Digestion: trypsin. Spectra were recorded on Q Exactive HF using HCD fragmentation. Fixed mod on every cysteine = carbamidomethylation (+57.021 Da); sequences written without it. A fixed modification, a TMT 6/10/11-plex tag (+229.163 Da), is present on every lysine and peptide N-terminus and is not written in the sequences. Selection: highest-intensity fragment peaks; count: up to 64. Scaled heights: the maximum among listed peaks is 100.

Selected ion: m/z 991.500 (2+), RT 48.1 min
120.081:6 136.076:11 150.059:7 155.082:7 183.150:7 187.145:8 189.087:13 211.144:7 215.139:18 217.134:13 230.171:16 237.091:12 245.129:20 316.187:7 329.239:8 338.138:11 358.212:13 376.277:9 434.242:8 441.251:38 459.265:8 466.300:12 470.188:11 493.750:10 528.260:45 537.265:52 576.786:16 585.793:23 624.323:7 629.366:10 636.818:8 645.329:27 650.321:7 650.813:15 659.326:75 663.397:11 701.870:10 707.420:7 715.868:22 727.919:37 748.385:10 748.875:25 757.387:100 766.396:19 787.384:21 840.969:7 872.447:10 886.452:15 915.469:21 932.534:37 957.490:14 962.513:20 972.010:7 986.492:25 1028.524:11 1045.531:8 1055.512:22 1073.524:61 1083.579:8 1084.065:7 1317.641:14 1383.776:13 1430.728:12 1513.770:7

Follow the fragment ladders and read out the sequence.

Taking the precursor at m/z 991.500 with its charge of 2+, we get a neutral mass of 1980.985 Da.

y-ion series, C-terminus onward, starting at 19.018 (water plus a proton):
y1 150.059: +131.041 = M
y2 237.091: +87.032 = S
y3 338.138: +101.047 = T
Delta (MH+ - last y): 1643.85 = a gap of unknown composition

From a start of one proton (1.007), the b ions read from the N-terminal end:
b1 329.239: +328.232 = V with the terminal +229.16
b2 466.300: +137.061 = H
b3 629.366: +163.066 = Y
b5 872.447: +243.081 = tentatively D + Q, or E + N, or G + W, order unknown
b6 986.492: +114.045 = N
b7 1073.524: +87.032 = S
b9 1317.641: +244.117 = tentatively F + P, or L/I + M, order unknown
b10 1430.728: +113.087 = L/I

Across the two ladders, b 1430.728 to the complement of y 338.138: 214.13 = tentatively L/I + T, order unknown

What the steps support is VHY{243.081}NS{244.117}L{214.13}TSM; they leave the rest open. Read L as L or I.

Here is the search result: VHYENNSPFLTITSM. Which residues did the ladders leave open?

- EN: calculated 243.086, observed 243.081
- PF: calculated 244.121, observed 244.117
- TI: calculated 214.132, observed 214.13
The whole peptide comes to 1980.982 Da, against 1980.985 measured.

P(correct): 99%
Assigned peaks:
120.081: imm F
136.076: imm Y
150.059: y1
187.145: int LT-CO
189.087: int TS
215.139: int LT
217.134: int PF-CO
230.171: whole tag
237.091: y2
245.129: int PF
316.187: int TIT
329.239: b1
338.138: y3
358.212: int PFL
459.265: int PFLT
466.300: b2
528.260: b7-H2O^2+
537.265: b7^2+
576.786: b8-H2O^2+
585.793: b8^2+
629.366: b3
650.321: b9-H2O^2+
650.813: b9-NH3^2+
659.326: b9^2+
715.868: b10^2+
757.387: b11-H2O^2+
766.396: b11^2+
872.447: b5
986.492: b6
1045.531: a7
1055.512: b7-H2O
1073.524: b7
1317.641: b9
1430.728: b10
1513.770: b11-H2O